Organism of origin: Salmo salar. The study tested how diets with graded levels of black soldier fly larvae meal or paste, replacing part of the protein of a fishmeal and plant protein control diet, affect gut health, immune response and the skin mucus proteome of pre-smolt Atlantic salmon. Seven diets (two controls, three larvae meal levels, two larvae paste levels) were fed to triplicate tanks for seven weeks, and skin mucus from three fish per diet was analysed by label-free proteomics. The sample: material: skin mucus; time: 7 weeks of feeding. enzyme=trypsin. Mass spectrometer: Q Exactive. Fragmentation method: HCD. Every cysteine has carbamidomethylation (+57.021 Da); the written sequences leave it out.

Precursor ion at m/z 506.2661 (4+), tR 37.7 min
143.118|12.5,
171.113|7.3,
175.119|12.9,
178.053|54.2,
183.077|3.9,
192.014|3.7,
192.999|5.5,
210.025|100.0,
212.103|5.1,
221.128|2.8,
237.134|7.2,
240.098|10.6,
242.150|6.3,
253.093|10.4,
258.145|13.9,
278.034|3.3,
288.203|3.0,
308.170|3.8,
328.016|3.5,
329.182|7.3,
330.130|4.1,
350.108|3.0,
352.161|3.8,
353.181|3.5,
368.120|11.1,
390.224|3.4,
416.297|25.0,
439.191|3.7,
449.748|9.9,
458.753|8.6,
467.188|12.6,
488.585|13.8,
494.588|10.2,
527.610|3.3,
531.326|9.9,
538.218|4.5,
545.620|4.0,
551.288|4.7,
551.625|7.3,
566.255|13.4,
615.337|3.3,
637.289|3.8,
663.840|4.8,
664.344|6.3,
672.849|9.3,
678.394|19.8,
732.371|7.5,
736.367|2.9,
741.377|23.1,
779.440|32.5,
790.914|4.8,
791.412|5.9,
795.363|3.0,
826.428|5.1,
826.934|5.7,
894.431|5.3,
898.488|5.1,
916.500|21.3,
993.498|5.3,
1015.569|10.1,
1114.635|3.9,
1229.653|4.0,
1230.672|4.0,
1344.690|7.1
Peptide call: [Acetyl]-ASGIAVHDDVVHTFDKIR, probability 99%
Modified residues: acetylation on the N-terminus
Formula: C89H140N26O28
Calculated mass: 2021.0330 Da
Bond coverage: 14 of 17
Taxon: Salmo salar
Observed mass: 2021.035 Da
Fragment assignments: y1+ at 175.119, y2+ at 288.203, y3+ at 416.297, y4+ at 531.326, y5+ at 678.394, y6+ at 779.440, y6++ at 390.224, y7+ at 916.500, y7++ at 458.753, y8+ at 1015.569, y9+ at 1114.635, y10+ at 1229.653, y10++ at 615.337, y11+ at 1344.690, y11++ at 672.849, y12++ at 741.377, y12+++ at 494.588, y13++ at 790.914, y13+++ at 527.610, y14++ at 826.428, y14+++ at 551.288, y7-H2O+ at 898.488, y7-H2O++ at 449.748, y11-H2O++ at 663.840, y12-H2O++ at 732.371, b2-H2O+ at 183.077, b3-H2O+ at 240.098, b4-H2O+ at 353.181, internal-GI-CO at 143.118, internal-GI at 171.113, internal-VH at 237.134, internal-GIA at 242.150, internal-HD at 253.093, internal-SGI at 258.145, internal-AVH at 308.170, internal-SGIA at 329.182, internal-DDV at 330.130, internal-VHD at 352.161, internal-HDD at 368.120, internal-VHDD at 467.188, y14+++ isotope at 551.625, y11-H2O++ isotope at 664.344, y13++ isotope at 791.412, y14++ isotope at 826.934